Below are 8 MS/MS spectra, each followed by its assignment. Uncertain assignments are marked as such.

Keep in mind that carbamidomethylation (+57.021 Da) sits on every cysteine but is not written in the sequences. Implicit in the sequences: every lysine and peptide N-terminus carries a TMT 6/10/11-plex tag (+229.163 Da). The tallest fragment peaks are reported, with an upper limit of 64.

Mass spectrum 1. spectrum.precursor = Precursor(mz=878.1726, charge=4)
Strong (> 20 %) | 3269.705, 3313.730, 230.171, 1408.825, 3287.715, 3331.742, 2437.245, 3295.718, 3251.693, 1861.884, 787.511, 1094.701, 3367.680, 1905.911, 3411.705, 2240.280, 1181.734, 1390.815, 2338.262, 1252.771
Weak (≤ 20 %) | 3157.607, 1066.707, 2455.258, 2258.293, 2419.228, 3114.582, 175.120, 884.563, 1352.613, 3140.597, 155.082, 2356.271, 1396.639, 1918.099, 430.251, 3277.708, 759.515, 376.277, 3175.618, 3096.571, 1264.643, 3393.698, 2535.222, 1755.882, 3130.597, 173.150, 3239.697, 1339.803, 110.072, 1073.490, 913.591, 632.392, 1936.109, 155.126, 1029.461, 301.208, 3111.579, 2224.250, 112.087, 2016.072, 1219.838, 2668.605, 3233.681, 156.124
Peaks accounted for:
  112.087 R-17 immonium
  175.120 y1
  230.171 cleaved tag
  301.208 b1
  430.251 b2
  759.515 a3
  787.511 b3
  884.563 b4
  1066.707 a6
  1073.490 y11-98
  1094.701 b6
  1181.734 b7
  1252.771 b8
  1339.803 b9
  1396.639 y14-98
  1408.825 b10-98
  1905.911 y18-98
  1918.099 b14-98
  2016.072 b14
Proposed peptides:
- AEKPPLSASS[Phospho]PQQRPPEPET[Phospho]GESAGTSR, speculative, 35%
- AEKPPLSASS[Phospho]PQQRPPEPETGES[Phospho]AGTSR, speculative, 30%
- AEKPPLSASS[Phospho]PQQRPPEPETGESAGTS[Phospho]R, speculative, 15%
- AEKPPLSASS[Phospho]PQQRPPEPETGESAGT[Phospho]SR, speculative, 5%
Localization is not certain.

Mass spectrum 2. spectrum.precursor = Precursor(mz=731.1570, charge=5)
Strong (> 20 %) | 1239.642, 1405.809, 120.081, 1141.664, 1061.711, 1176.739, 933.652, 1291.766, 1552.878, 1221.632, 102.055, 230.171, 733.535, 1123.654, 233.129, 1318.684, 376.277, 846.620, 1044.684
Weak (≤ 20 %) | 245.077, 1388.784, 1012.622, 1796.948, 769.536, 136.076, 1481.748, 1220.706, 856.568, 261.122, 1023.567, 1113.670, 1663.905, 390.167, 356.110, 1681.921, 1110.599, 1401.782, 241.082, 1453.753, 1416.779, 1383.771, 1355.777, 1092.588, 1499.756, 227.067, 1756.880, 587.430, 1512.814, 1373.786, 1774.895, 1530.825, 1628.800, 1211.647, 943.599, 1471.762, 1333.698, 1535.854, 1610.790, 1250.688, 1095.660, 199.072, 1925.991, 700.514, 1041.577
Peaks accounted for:
  102.055 E immonium
  120.081 F immonium
  136.076 Y immonium
  227.067 internal-ED-18
  230.171 cleaved tag
  233.129 internal-PY-28
  245.077 internal-ED
  261.122 internal-PY
  376.277 y1
  390.167 internal-EPY
  587.430 b1
  700.514 b2
  733.535 y2
  769.536 b3-98
  846.620 y3
  856.568 b4-98
  933.652 y4
  943.599 b5-98
  1023.567 b5-18
  1041.577 b5
  1044.684 y5-17
  1061.711 y5
  1110.599 b6-98
  1176.739 y6
  1239.642 b7-98
  1291.766 y7
  1388.784 y8-17
  1405.809 y8
  1499.756 b9-98
  1535.854 y9-17
  1552.878 y9
  1628.800 b10-98
  1663.905 y10-18
  1681.921 y10
  1796.948 y11
  1925.991 y12
Proposed peptides:
- KLS[Phospho]SSS[Phospho]EPYEEDEFNDDQSIKK, fair, 70%
- KLSS[Phospho]SS[Phospho]EPYEEDEFNDDQSIKK, speculative, 15%
- KLSSS[Phospho]S[Phospho]EPYEEDEFNDDQSIKK, speculative, 10%
Localization is not certain.

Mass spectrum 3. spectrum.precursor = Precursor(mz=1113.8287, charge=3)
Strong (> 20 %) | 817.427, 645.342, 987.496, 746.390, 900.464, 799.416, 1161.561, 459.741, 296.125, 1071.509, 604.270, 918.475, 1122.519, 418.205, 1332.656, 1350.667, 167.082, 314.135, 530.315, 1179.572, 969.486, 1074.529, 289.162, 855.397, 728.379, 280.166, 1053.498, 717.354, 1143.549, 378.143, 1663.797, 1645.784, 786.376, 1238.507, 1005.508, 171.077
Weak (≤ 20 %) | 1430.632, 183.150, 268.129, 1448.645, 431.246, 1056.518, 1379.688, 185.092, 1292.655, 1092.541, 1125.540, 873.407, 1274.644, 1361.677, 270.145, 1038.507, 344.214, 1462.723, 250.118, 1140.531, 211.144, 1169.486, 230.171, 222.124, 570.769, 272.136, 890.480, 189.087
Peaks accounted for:
  167.082 internal-PS-18
  171.077 internal-TS-18
  183.150 internal-PL-28
  185.092 internal-PS
  189.087 internal-TS
  211.144 internal-PL
  230.171 cleaved tag
  272.136 y2-17
  289.162 y2
  296.125 internal-PSE-18
  314.135 internal-PSE
  344.214 b1
  378.143 internal-PLS[Phospho]
  418.205 y3
  431.246 b2
  530.315 b3
  604.270 y5
  645.342 b4
  717.354 y6
  728.379 b5-18
  746.390 b5
  786.376 y7-98
  799.416 b6-18
  817.427 b6
  873.407 y8-98
  890.480 a7
  900.464 b7-18
  918.475 b7
  987.496 b8-18
  1005.508 b8
  1071.509 y10-98
  1074.529 b9-18
  1092.541 b9
  1161.561 b10-18
  1169.486 y10
  1179.572 b10
  1238.507 y11-98
  1274.644 b11-18
  1292.655 b11
  1361.677 b12-18
  1379.688 b12
  1448.645 y13-98
  1462.723 b13-18
Proposed peptides:
- NSVDTATSSSLSTPSEPLS[Phospho]PTSS[Phospho]LGEERN, good, 90%
- NSVDTATSSSLSTPSEPLS[Phospho]PTS[Phospho]SLGEERN, speculative, 5%
Localization is not certain.

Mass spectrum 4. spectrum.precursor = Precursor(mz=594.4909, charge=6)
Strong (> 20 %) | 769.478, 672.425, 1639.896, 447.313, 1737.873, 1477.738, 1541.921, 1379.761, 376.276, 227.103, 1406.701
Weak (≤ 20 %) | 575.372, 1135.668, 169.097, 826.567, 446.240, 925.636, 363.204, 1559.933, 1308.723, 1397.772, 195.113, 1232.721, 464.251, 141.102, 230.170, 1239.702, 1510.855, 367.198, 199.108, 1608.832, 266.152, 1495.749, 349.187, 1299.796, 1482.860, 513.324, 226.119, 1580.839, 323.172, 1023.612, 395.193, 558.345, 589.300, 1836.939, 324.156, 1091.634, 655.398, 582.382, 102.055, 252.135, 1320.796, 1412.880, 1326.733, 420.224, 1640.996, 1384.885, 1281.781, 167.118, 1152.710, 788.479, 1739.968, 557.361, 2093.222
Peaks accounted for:
  102.055 E immonium
  141.102 internal-PA-28
  167.118 internal-PP-28
  169.097 internal-PA
  195.113 internal-PP
  199.108 internal-TP
  226.119 internal-PQ
  227.103 internal-PE
  230.170 cleaved tag
  266.152 internal-PAP
  323.172 internal-PPQ
  324.156 internal-PEP
  363.204 internal-PPPA
  367.198 internal-PPAT
  376.276 y1
  395.193 internal-PAPE
  447.313 y2
  464.251 internal-PPPAT
  557.361 y3-18
  558.345 y3-17
  575.372 y3
  589.300 internal-PAPEPP
  655.398 y4-17
  672.425 y4
  769.478 y5
  826.567 b3-98
  925.636 b4-98
  1023.612 b4
  1135.668 y9
  1232.721 y10
  1239.702 b6-98
  1326.733 b7-98
  1397.772 b8-98
  1406.701 b7-18
  1477.738 b8-18
  1495.749 b8
  1510.855 b9-98
  1580.839 a9
  1608.832 b9
  1639.896 b10-98
  1737.873 b10
  1836.939 b11
Proposed peptides:
- RKT[Phospho]VS[Phospho]FSAIEVVPAPEPPPATPPQAK, good, 95%

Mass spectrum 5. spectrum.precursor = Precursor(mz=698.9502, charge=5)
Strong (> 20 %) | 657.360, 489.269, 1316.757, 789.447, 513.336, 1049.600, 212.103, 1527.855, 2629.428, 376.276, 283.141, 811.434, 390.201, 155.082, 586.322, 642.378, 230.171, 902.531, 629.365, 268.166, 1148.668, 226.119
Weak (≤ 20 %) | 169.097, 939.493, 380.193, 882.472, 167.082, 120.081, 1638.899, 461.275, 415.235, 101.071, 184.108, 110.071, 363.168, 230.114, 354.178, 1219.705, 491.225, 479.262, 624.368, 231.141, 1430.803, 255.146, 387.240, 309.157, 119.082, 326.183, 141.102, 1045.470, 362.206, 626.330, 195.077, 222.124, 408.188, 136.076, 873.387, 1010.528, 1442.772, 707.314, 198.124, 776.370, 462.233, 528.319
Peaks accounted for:
  101.071 Q immonium
  110.071 H immonium
  120.081 F immonium
  141.102 internal-PA-28
  155.082 internal-PG
  169.097 internal-PA
  184.108 internal-PN-28
  198.124 internal-QP-28
  212.103 internal-PN
  226.119 internal-QP
  230.114 internal-TQ
  230.171 cleaved tag
  268.166 internal-VPA
  283.141 internal-NPA
  309.157 internal-PNP
  354.178 internal-PGAGA
  362.206 a1
  376.276 y1
  380.193 internal-PNPA
  390.201 b1
  415.235 internal-PAVF
  461.275 a2
  479.262 internal-PNPAV
  489.269 b2
  513.336 y2
  528.319 internal-PAVFI
  586.322 b3
  624.368 y3-18
  626.330 internal-PNPAVF
  629.365 a4
  642.378 y3
  657.360 b4
  789.447 y4
  811.434 b6
  882.472 b7
  902.531 y5
  939.493 b8
  1010.528 b9
  1049.600 y6
  1148.668 y7
  1219.705 y8
  1316.757 y9
  1430.803 y10
  1527.855 y11
  1638.899 y12-17
Proposed peptides:
- CVPAPGAGASGGTS[Phospho]PSATQPNPAVFIFEHK, tentative, 50%
- CVPAPGAGAS[Phospho]GGTSPSATQPNPAVFIFEHK, speculative, 20%
- CVPAPGAGASGGTSPS[Phospho]ATQPNPAVFIFEHK, speculative, 10%
- CVPAPGAGASGGT[Phospho]SPSATQPNPAVFIFEHK, speculative, 10%
Localization is not certain.

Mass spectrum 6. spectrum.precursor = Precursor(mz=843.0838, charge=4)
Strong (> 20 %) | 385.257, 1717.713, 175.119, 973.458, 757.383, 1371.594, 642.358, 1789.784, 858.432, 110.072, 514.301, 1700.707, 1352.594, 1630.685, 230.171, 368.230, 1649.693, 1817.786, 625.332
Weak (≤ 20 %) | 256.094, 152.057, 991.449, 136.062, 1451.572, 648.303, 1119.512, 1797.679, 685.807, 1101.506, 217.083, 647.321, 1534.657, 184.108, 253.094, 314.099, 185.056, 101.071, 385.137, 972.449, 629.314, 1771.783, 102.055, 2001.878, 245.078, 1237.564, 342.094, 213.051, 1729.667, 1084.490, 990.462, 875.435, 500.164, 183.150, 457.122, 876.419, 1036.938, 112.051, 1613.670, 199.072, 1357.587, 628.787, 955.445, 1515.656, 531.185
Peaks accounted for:
  101.071 Q immonium
  102.055 E immonium
  110.072 H immonium
  175.119 y1
  199.072 internal-DT-18
  217.083 internal-DT
  230.171 cleaved tag
  245.078 internal-DE
  253.094 internal-HD
  368.230 y3-17
  385.257 y3
  514.301 y4
  531.185 internal-HDYD
  625.332 y5-17
  629.314 b4-18
  642.358 y5
  647.321 b4
  685.807 b10(2+)
  757.383 y6
  858.432 y7
  875.435 b6
  955.445 y8-18
  972.449 b7-18
  973.458 y8
  990.462 b7
  1084.490 y9-18
  1237.564 b9-18
  1352.594 b10-18
  1357.587 y12-98
  1515.656 b11-18
  1630.685 b12-18
  1717.713 b13-98
  1797.679 b13-18
Proposed peptides:
- SQSDLDDQHDYDS[Phospho]VAS[Phospho]DEDTDQEPLR, good, 90%
- SQSDLDDQHDY[Phospho]DSVAS[Phospho]DEDTDQEPLR, speculative, 5%
Localization is not certain.

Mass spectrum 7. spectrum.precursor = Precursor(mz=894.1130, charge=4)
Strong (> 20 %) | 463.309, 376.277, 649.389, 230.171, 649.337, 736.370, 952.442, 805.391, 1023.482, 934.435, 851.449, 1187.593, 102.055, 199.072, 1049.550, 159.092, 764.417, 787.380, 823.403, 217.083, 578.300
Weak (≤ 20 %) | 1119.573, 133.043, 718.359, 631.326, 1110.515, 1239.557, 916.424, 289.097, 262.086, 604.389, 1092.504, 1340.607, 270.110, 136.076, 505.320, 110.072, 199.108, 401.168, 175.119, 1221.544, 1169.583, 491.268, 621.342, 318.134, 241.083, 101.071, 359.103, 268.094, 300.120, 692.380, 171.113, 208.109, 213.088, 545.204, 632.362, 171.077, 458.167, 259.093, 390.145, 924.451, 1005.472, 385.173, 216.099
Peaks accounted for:
  101.071 Q immonium
  102.055 E immonium
  133.043 C(cam) immonium
  159.092 W immonium
  171.113 internal-PT-28
  199.072 internal-SE-18
  199.108 internal-PT
  216.099 internal-QS
  217.083 internal-SE
  230.171 cleaved tag
  262.086 internal-TC
  289.097 internal-CQ
  376.277 y1
  390.145 internal-TCQ
  401.168 internal-PTSD
  463.309 y2
  491.268 b3
  578.300 b4
  621.342 a5
  631.326 b5-18
  632.362 y3-17
  649.337 b5
  649.389 y3
  718.359 b6-18
  736.370 b6
  764.417 y4
  805.391 b7-18
  823.403 b7
  851.449 y5
  924.451 a8
  934.435 b8-18
  952.442 b8
  1005.472 b9-18
  1023.482 b9
  1049.550 y7
  1092.504 b10-18
  1110.515 b10
  1221.544 b11-18
  1239.557 b11
  1340.607 b12
Proposed peptides:
- SSSSASSEASETCQSVSECS[Phospho]S[Phospho]PTSDWSK, speculative, 30%
- SSSSASSEASETCQSVS[Phospho]ECSS[Phospho]PTSDWSK, speculative, 20%
- SSSSASSEASETCQS[Phospho]VSECSS[Phospho]PTSDWSK, speculative, 20%
- SSSSASSEASETCQS[Phospho]VS[Phospho]ECSSPTSDWSK, speculative, 10%
- another sequence or form, speculative, 20%
Localization is not certain.

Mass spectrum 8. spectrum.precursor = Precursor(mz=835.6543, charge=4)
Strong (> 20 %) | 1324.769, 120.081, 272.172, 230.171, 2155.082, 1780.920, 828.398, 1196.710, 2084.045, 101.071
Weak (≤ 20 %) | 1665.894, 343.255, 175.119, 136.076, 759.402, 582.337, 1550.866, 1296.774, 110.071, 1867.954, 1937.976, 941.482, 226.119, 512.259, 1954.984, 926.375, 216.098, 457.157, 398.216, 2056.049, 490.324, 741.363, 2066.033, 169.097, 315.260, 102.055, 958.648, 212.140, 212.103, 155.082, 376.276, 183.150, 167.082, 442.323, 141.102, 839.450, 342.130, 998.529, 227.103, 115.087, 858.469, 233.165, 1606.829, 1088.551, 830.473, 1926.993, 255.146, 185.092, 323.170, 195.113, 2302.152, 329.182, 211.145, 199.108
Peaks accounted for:
  101.071 Q immonium
  102.055 E immonium
  120.081 F immonium
  136.076 Y immonium
  175.119 y1
  199.108 internal-PE-28
  216.098 internal-SQ
  226.119 internal-QP
  227.103 internal-PE
  230.171 cleaved tag
  255.146 y2-17
  272.172 y2
  315.260 a1
  342.130 internal-PED
  343.255 b1
  398.216 y4-98
  457.157 internal-PEDD
  490.324 b2
  512.259 y5-98
  741.363 y7-98
  828.398 y8-98
  839.450 b5
  926.375 y8
  941.482 y9-98
  1088.551 y10-98
  1196.710 b6
  1296.774 a7
  1324.769 b7
  1550.866 b9
  1665.894 b10
  1780.920 b11
  1867.954 b12
  1926.993 a13
  1954.984 b13
  2066.033 b14-17
Proposed peptides:
- IFYGEKQPEDDSSQAFISTQNGS[Phospho]PR, firm, 99%

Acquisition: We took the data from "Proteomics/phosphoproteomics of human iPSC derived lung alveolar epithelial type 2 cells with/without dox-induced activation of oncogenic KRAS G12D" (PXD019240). This sample is of Homo sapiens origin. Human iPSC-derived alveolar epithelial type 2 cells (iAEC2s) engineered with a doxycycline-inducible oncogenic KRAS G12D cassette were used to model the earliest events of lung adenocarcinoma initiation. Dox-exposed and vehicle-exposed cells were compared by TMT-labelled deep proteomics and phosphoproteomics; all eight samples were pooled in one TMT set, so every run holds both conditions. The digestion used trypsin. Measurements were performed with Q Exactive HF-X as the instrument. Fragment peaks have been charge-reduced to 1+ wherever their charge could be determined.